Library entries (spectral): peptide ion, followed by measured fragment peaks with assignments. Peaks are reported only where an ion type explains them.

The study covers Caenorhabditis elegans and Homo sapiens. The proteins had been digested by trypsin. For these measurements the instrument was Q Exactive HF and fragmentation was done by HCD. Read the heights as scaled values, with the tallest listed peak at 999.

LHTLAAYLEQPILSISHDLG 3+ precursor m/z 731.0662
173.129 | 74 <int. LS-CO> / 183.149 | 875 <int. PI-CO> / 199.180 | 166 <int. IL-CO> / 201.124 | 173 <int. LS> / 211.144 | 498 <int. PI> / 215.139 | 187 <int. TL> / 223.155 | 68 <a2> / 225.099 | 231 <int. SH> / 227.175 | 103 <int. IL> / 229.119 | 86 <int. DL> /
239.115 | 54 <int. HT> / 240.098 | 337 <int. EQ-H2O> / 243.134 | 301 <int. LE> / 249.159 | 119 <int. YL-CO> / 251.150 | 405 <b2> / 253.094 | 229 <int. HD> / 258.108 | 168 <int. EQ> / 277.155 | 69 <int. YL> / 324.229 | 156 <int. PIL> / 334.188 | 85 <b3-H2O> /
339.203 | 74 <int. QPI> / 340.124 | 335 <int. SHD> / 352.198 | 234 <b3> / 357.215 | 78 <int. TLAA> / 371.194 | 71 <int. LEQ> / 385.715 | 64 <b7++> / 406.198 | 68 <int. YLE> / 411.259 | 119 <int. PILS> / 423.235 | 60 <int. HTLA> / 425.214 | 107 <int. SISH> /
441.209 | 372 <y4> / 447.274 | 72 <b4-H2O> / 453.208 | 243 <int. ISHD> / 465.282 | 82 <b4> / 518.306 | 98 <b5-H2O> / 526.295 | 111 <y10++> / 528.241 | 422 <y5> / 536.321 | 261 <b5> / 579.362 | 80 <a6> / 589.345 | 187 <b6-H2O> /
607.357 | 752 <b6> / 611.376 | 66 <int. PILSIS> / 641.323 | 174 <y6> / 728.358 | 333 <y7> / 742.427 | 189 <a7> / 752.410 | 317 <b7-H2O> / 770.421 | 999 <b7> / 841.441 | 470 <y8> / 855.513 | 63 <a8> / 865.493 | 146 <b8-H2O> /
883.506 | 383 <b8> / 954.526 | 97 <y9> / 1012.548 | 277 <b9> / 1033.561 | 58 <y10-H2O> / 1051.579 | 516 <y10> / 1140.602 | 190 <b10> / 1162.617 | 106 <y11-NH3>
Match confidence: very strong

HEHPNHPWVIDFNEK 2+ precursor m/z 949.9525
147.113 | 137 <y1> / 235.118 | 98 <int. HP> / 239.114 | 133 <a2> / 244.094 | 106 <int. NE> / 249.098 | 155 <b2-H2O> / 258.144 | 175 <y2-H2O> / 267.109 | 471 <b2> / 284.140 | 140 <int. PW> / 349.160 | 138 <int. HPN> / 373.172 | 91 <y3-NH3> /
383.207 | 143 <int. PWV> / 386.157 | 999 <b3-H2O> / 390.197 | 177 <y3> / 404.170 | 145 <b3> / 518.237 | 110 <b8++> / 537.270 | 293 <y4> / 567.765 | 170 <b9++> / 611.319 | 69 <int. PWVID> / 615.262 | 129 <b5> / 652.289 | 158 <y5> /
681.818 | 98 <b11++> / 682.318 | 139 <b11++ isotope> / 724.328 | 186 <a6> / 731.358 | 76 <int. PNHPWV> / 748.369 | 112 <y12++> / 752.325 | 359 <b6> / 765.383 | 109 <y6> / 816.897 | 81 <y13++> / 817.394 | 95 <y13++ isotope> / 864.433 | 93 <y7> /
1106.533 | 88 <a9> / 1134.506 | 98 <b9> / 1135.517 | 105 <b9 isotope> / 1147.578 | 360 <y9> / 1362.629 | 111 <b11> / 1495.733 | 205 <y12>
Match confidence: very strong

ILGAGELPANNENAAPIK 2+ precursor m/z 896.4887
129.102 | 124 <y1-H2O> / 130.086 | 63 <y1-NH3> / 147.113 | 177 <y1> / 186.087 | 45 <int. GAG> / 199.181 | 224 <a2> / 227.175 | 150 <b2> / 242.150 | 85 <int. LGA> / 258.110 | 87 <int. AGE> / 283.140 | 44 <int. PAN> / 284.197 | 249 <b3> /
297.119 | 42 <int. ENA-H2O> / 299.172 | 45 <int. LGAG> / 300.155 | 151 <int. GEL> / 315.130 | 144 <int. ENA> / 357.250 | 261 <y3> / 371.193 | 55 <int. AGEL> / 428.287 | 108 <y4> / 513.303 | 191 <a6> / 523.288 | 96 <b6-H2O> / 526.224 | 68 <int. PANNE> /
541.300 | 216 <b6> / 569.796 | 156 <y11++> / 613.366 | 60 <y6> / 640.269 | 45 <int. PANNEN> / 970.497 | 74 <y9> / 1041.527 | 60 <y10> / 1121.556 | 94 <y11-NH3> / 1138.585 | 999 <y11> / 1251.663 | 139 <y12> / 1380.702 | 56 <y13> /
1437.732 | 100 <y14> / 1565.778 | 56 <y16>
Match confidence: very strong

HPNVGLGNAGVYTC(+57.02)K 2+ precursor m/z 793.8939
110.072 | 744 <Imm-H> / 129.066 | 57 <int. AG> / 129.103 | 577 <y1-H2O> / 130.086 | 362 <y1-NH3> / 133.043 | 122 <Imm-C(cam)> / 136.076 | 705 <Imm-Y> / 143.118 | 112 <int. GL-CO> / 147.113 | 701 <y1> / 157.097 | 82 <int. VG> / 171.113 | 136 <int. GL> /
212.103 | 518 <int. PN> / 228.135 | 75 <int. GLG> / 235.119 | 999 <b2> / 262.087 | 117 <int. TC(+57.02)> / 265.118 | 86 <int. YT> / 289.134 | 117 <y2-H2O> / 307.143 | 550 <y2> / 311.172 | 166 <int. PNV> / 331.152 | 490 <b3-H2O> / 368.193 | 77 <int. PNVG> /
408.190 | 403 <y3> / 422.208 | 72 <b9-NH3++> / 459.233 | 89 <b10++> / 553.242 | 118 <y4-H2O> / 571.257 | 372 <y4> / 725.359 | 162 <y14++> / 727.343 | 201 <y6> / 784.885 | 702 <prec-H2O++> / 899.448 | 123 <b10-H2O> / 912.425 | 81 <y8> /
917.450 | 117 <b10> / 969.438 | 225 <y9> / 998.511 | 205 <b11-H2O> / 1016.522 | 186 <b11> / 1082.539 | 59 <y10> / 1139.553 | 236 <y11> / 1161.583 | 114 <b12-H2O> / 1238.615 | 125 <y12> / 1335.630 | 123 <y13-NH3> / 1352.641 | 108 <y13> /
1449.696 | 137 <y14>
Match confidence: very strong

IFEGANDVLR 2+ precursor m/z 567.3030
84.045 | 17 <Imm-E-H2O> / 86.097 | 999 <Imm-L/I> / 87.056 | 15 <Imm-N> / 101.071 | 31 <int. GA-CO> / 102.055 | 37 <Imm-E> / 112.087 | 16 <Imm-R-NH3> / 120.081 | 813 <Imm-F> / 129.066 | 19 <int. GA> / 157.109 | 13 <y1-H2O> / 158.093 | 28 <y1-NH3> /
175.119 | 218 <y1> / 187.072 | 15 <int. EG> / 230.077 | 14 <int. ND> / 233.165 | 763 <a2> / 249.123 | 147 <int. FE-CO> / 261.160 | 244 <b2> / 271.176 | 30 <y2-NH3> / 277.119 | 80 <int. FE> / 288.203 | 162 <y2> / 329.145 | 13 <int. NDV> /
334.138 | 46 <int. FEG> / 358.135 | 20 <int. GAND> / 387.271 | 179 <y3> / 485.268 | 18 <y4-NH3> / 502.299 | 57 <y4> / 599.312 | 19 <y5-NH3> / 616.339 | 81 <y5> / 687.376 | 65 <y6> / 727.374 | 26 <y7-NH3> / 744.401 | 495 <y7> /
855.433 | 108 <y8-H2O> / 856.417 | 31 <y8-NH3> / 873.443 | 629 <y8> / 1020.511 | 218 <y9>
Match confidence: very strong

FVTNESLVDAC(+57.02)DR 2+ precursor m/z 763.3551
112.087 | 52 <Imm-R-NH3> / 120.081 | 882 <Imm-F> / 158.092 | 86 <y1-NH3> / 173.129 | 60 <int. VT-CO> / 175.119 | 695 <y1> / 188.103 | 57 <int. TN-CO> / 198.088 | 57 <int. TN-H2O> / 201.123 | 179 <int. VT> / 216.098 | 536 <int. TN> / 219.149 | 999 <a2> /
226.082 | 49 <int. NE-H2O> / 244.092 | 143 <int. NE> / 247.144 | 490 <b2> / 315.167 | 56 <int. VTN> / 330.180 | 69 <b3-H2O> / 345.141 | 190 <int. TNE> / 348.194 | 81 <b3> / 433.153 | 55 <y3-NH3> / 450.174 | 85 <y3> / 521.214 | 548 <y4> /
591.275 | 66 <b5> / 636.240 | 528 <y5> / 735.310 | 527 <y6> / 848.394 | 317 <y7> / 935.426 | 692 <y8> / 1046.453 | 82 <y9-H2O> / 1064.468 | 239 <y9> / 1178.508 | 245 <y10> / 1262.531 | 102 <y11-NH3> / 1279.558 | 497 <y11>
Match confidence: very strong